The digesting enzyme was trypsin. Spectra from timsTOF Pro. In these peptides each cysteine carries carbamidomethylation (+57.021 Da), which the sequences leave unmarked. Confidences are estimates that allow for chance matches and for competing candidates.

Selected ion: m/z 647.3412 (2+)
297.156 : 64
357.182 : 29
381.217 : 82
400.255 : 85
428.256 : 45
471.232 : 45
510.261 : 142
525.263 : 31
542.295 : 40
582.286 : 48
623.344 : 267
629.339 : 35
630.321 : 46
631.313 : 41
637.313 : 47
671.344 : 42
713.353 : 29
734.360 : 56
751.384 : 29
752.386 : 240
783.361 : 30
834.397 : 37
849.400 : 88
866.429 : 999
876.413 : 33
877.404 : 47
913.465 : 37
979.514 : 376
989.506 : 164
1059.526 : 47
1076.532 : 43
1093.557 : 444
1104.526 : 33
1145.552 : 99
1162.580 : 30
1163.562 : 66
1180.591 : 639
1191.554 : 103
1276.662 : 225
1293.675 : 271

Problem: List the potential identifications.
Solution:
- ISNINELEYAK - 99%

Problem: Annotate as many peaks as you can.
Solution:
  381.217 y3
  510.261 y4
  623.344 y5
  752.386 y6
  866.429 y7
  979.514 y8
  1093.557 y9
  1180.591 y10
  428.256 b4
  542.295 b5
  671.344 b6
  913.465 b8
  1076.532 b9
  849.400 y7-17
  1162.580 y10-18
  1163.562 y10-17
  582.286 y10-17^2+
  297.156 b3-18
  400.255 a4
  1293.675 parent

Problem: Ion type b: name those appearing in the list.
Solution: b4, b5, b6, b8 and b9.

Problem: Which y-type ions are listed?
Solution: y3, y4, y5, y6, y7, y8, y9 and y10.

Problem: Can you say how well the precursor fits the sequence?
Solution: The mass error is +5.1 ppm, as the calculated m/z is 647.3379.